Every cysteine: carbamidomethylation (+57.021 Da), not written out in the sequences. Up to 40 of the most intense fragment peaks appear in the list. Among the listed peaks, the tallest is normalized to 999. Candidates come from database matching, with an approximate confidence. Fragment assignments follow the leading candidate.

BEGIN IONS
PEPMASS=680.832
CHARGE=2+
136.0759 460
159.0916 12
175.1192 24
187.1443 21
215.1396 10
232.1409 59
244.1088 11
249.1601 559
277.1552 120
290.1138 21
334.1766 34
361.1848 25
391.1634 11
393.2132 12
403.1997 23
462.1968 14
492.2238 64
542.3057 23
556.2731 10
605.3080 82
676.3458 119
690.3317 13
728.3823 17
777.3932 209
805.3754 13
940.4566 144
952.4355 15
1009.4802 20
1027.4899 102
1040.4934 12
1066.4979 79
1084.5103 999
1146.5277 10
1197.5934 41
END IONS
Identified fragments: 175.1192 [y1] | 232.1409 [y2] | 361.1848 [y3] | 492.2238 [y4] | 605.3080 [y5] | 676.3458 [y6] | 777.3932 [y7] | 940.4566 [y8] | 1027.4899 [y9] | 1084.5103 [y10] | 1197.5934 [y11] | 277.1552 [b2] | 334.1766 [b3] | 1009.4802 [y9-H2O] | 1066.4979 [y10-H2O] | 403.1997 [b4-H2O] | 249.1601 [a2] | 136.0759 [immonium Y]
Proposed peptide: YIGSYTALMEGR
ID confidence: confident, 99%
Elemental formula: C60H93N15O19S
Monoisotopic mass: 1359.6493 Da
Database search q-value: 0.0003
Organism: Enterobacter cloacae
Observed mass: 1359.649 Da
Order not shown by the fragments: none

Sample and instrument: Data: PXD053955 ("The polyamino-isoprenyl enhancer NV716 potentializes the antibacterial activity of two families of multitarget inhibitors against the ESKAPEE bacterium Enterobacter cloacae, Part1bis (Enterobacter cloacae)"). The sample was prepared from Enterobacter cloacae. Experimental condition: strain: ATCC 23355; material: cell lysate; extract: streptavidin enrichment of click-labelled proteins. The protease used was trypsin. The experiment used Q Exactive Plus as its mass spectrometer. The software merged each recognised isotope cluster into one peak at charge 1.